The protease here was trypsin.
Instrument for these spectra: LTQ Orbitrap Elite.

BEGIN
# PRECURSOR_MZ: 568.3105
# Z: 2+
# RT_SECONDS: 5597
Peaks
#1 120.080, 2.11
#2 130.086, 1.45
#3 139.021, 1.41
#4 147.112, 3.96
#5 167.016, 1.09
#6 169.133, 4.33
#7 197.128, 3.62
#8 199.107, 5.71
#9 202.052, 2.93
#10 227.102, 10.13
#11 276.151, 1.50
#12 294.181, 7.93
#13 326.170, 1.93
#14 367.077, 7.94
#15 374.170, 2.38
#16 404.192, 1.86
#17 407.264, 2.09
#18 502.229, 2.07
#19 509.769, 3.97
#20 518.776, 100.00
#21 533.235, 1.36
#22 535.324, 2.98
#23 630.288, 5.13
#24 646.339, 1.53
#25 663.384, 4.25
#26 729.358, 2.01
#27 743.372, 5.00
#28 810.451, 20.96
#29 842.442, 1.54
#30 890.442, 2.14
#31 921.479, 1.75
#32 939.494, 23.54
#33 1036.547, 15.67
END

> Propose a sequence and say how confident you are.
1. VPEFQQIFK | 0.99

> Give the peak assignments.
y1+ 147.112; y2+ 294.181; y3+ 407.264; y4+ 535.324; y5+ 663.384; y6+ 810.451; y7+ 939.494; y8+ 1036.547; y8++ 518.776; b2+ 197.128; b3+ 326.170; b6+ 729.358; b7+ 842.442; y1-NH3+ 130.086; y7-H2O+ 921.479; y8-H2O++ 509.769; a2+ 169.133; internal PE-CO 199.107; internal PE 227.102; internal PEF 374.170; internal FQQ 404.192; internal PEFQ 502.229; internal EFQQ 533.235; internal PEFQQ 630.288; internal PEFQQI 743.372; immonium F 120.080

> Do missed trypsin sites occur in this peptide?
None present.